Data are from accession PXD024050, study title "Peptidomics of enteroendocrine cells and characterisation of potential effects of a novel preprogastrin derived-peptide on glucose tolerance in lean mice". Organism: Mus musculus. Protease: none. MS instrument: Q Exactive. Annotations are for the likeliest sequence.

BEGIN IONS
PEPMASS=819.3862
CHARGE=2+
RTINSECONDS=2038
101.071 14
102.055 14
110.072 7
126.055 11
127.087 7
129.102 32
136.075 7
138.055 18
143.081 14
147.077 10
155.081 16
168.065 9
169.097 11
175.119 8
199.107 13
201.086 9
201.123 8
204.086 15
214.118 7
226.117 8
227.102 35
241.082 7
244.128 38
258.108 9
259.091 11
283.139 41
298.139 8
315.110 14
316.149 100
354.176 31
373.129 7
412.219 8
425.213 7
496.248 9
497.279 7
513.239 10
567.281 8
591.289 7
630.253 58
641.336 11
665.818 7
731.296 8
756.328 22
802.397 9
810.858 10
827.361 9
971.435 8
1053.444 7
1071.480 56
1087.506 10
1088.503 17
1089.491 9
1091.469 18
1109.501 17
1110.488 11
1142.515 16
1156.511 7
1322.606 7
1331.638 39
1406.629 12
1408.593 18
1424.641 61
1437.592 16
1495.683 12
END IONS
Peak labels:
316.149  y3 +PEA
630.253  y6 +PGC[Carbamidomethyl]
731.296  y7 +T
1071.480  y10 +PDK
1142.515  y11 +A
1424.641  y14 +PGQ
1495.683  y15 +A
143.081  b2 +AA
214.118  b3 +A
496.248  b6 +PGQ
567.281  b7 +A
1322.606  b14
201.086  y2-H2O
298.139  y3-H2O
1406.629  y14-H2O
810.858  parent-NH3++
226.117  internal-APG
283.139  internal-PGQ
315.110  internal-PGC[Carbamidomethyl]
354.176  internal-APGQ
412.219  internal-APDK
101.071  imm Q
102.055  imm E
Candidate: AAAPGQAPDKTPGC[Carbamidomethyl]PEA, 90%
PTMs: carbamidomethylation on C14
Elemental formula: C68H108N20O25S
Share of listed intensity explained: 49%
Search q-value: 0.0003
Source protein: Breast carcinoma-amplified sequence 1 homolog (Bcas1, Q80YN3)
Location: 146-162
Organism: Mus musculus
Precursor neutral mass: 1636.758 Da
Order not shown by the fragments: P4-Q6, P8-K10, P12-C14, P15-A17